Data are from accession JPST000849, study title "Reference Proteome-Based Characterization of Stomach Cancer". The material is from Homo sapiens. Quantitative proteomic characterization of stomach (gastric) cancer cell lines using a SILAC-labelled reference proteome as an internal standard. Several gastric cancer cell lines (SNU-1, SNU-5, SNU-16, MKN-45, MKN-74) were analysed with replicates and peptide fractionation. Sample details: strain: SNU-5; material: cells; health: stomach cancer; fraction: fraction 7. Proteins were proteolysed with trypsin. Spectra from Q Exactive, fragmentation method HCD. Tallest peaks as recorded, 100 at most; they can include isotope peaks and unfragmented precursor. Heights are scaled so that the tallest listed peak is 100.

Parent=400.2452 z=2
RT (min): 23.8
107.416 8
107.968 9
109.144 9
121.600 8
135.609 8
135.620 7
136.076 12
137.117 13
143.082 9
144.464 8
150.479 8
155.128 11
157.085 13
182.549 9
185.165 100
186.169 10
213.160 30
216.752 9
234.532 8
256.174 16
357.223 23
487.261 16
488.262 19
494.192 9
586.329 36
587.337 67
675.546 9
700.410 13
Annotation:
y(1): 155.128
y(2): 256.174
y(3): 357.223
y(4): 488.262
y(5): 587.337
y(6): 700.410
b(2): 213.160
y(1)-H2O: 137.117
a(2): 185.165
a(2) M+1: 186.169
Leading candidate: VIVMTTK[Label:13C(6)15N(2)] (0.99)
Theoretical neutral mass: 798.4765 Da; Share of listed intensity explained: 61%; Source protein: Tyrosine-protein phosphatase non-receptor type 11 (PTPN11, Q06124); Precursor neutral mass: 798.476 Da